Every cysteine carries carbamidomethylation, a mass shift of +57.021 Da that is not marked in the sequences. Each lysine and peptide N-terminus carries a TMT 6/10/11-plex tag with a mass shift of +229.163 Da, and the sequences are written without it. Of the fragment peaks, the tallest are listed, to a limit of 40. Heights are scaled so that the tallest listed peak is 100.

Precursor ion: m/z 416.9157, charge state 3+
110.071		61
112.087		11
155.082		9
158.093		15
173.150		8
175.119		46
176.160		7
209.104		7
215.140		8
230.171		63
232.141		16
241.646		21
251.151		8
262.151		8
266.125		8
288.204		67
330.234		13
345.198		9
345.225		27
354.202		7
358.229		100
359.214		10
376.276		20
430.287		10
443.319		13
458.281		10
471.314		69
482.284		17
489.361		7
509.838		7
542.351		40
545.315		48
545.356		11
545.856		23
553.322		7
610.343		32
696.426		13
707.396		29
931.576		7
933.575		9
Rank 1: QLAPGAHLGR (high, 99%)
Mods: only the fixed ones
Elemental formula: C52[13C]4H94N17[15N]O14
Backbone bonds with an ion: 9 of 9
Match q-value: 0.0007
Termini: one end was not made by the enzyme
Annotated peaks: 175.119 -> y1; 232.141 -> y2; 345.225 -> y3; 482.284 -> y4; 241.646 -> y4 2+; 553.322 -> y5; 610.343 -> y6; 707.396 -> y7; 354.202 -> y7 2+; 358.229 -> b1; 471.314 -> b2; 542.351 -> b3; 696.426 -> b5; 158.093 -> y1-NH3; 330.234 -> a1; 443.319 -> a2; 155.082 -> internal-PG; 209.104 -> internal-AH; 251.151 -> internal-HL; 266.125 -> internal-GAH; 110.071 -> H immonium; 112.087 -> R-NH3 immonium; 230.171 -> cleaved tag

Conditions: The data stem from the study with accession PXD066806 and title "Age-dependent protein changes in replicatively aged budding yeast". The sample material stems from Saccharomyces cerevisiae. Sample conditions: strain: BY4743 (diploid); material: isolated nuclei. The peptides come from proteins digested with trypsin. Instrument for these spectra: Q Exactive.